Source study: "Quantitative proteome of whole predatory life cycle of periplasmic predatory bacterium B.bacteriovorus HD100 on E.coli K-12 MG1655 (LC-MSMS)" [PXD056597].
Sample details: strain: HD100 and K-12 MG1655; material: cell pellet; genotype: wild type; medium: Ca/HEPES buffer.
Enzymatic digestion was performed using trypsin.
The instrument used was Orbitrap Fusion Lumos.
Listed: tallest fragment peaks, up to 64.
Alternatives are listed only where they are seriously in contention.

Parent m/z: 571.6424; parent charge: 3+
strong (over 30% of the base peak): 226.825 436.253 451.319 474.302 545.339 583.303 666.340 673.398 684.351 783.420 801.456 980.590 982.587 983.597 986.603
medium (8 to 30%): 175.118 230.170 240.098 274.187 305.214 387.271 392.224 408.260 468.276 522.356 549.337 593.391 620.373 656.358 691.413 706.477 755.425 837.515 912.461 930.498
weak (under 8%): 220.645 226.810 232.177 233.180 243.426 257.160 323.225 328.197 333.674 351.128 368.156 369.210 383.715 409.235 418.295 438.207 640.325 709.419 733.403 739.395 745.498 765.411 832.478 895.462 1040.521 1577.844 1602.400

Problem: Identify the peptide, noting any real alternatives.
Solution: [+304.2071]-YDTVEQQASIVR
Conf.: 0.99

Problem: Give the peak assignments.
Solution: 175.118 is y1; 257.160 is y2-NH3; 274.187 is y2; 305.214 is whole tag; 328.197 is y6-H2O(2+); 387.271 is y3; 392.224 is y7-H2O(2+); 468.276 is b1; 474.302 is y4; 545.339 is y5; 583.303 is b2; 656.358 is a3; 666.340 is b3-H2O; 673.398 is y6; 684.351 is b3; 755.425 is a4; 765.411 is b4-H2O; 783.420 is b4; 801.456 is y7; 912.461 is b5; 930.498 is y8; 1040.521 is b6

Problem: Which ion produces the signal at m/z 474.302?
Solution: The peak at m/z 474.302 is y4: the last 4 residues (SIVR), charge 1+.